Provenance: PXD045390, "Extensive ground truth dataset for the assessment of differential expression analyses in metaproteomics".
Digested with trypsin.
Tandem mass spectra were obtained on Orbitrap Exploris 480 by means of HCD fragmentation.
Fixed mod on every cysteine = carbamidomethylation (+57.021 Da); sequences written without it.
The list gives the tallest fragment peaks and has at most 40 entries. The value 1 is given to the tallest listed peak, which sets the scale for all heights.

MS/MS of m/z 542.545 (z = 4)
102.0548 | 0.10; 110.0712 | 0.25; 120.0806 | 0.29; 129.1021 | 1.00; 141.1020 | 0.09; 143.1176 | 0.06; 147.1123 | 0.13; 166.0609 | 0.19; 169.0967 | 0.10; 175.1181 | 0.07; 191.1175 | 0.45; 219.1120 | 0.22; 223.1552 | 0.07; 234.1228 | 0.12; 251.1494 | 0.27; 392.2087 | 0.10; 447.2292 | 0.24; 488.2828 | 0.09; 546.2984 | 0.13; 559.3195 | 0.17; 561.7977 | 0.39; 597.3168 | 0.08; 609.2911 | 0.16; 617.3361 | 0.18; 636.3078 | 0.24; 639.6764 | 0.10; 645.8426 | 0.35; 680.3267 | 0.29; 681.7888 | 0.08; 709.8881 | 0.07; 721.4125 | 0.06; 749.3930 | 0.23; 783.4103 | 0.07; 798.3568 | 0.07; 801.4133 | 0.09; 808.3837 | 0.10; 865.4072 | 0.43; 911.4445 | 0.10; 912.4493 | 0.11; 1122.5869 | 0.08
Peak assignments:
y1 +K: 147.1123
y5: 488.2828
y6 +A: 559.3195
y8 +SH: 783.4103
y8++: 392.2087
y9 +E: 912.4493
y11 +PL: 1122.5869
y11++: 561.7977
y12++ +A: 597.3168
y13++ +P: 645.8426
y14++ +K: 709.8881
y19+++: 639.6764
b2 +IH: 251.1494
b6: 636.3078
b7 +I: 749.3930
b18+++: 617.3361
y1-H2O: 129.1021
a2: 223.1552
internal PA-CO: 141.1020
internal PA: 169.0967
immonium E: 102.0548
immonium H: 110.0712
Possible sequences:
1. IHGVDNIKPAPLESHAAVNGK (99%)
Modified residues: none
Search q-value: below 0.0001
Order not shown by the fragments: I1-H2, G3-N6, P11-L12, S14-H15, A17-V18, N19-G20
Probably mixed in: AFGQASDM[Oxidation]IK, 2+, precursor 542.26. Ions: b2 219.1120, y5 609.2911, y6 680.3267, y7 808.3837, y8 865.4072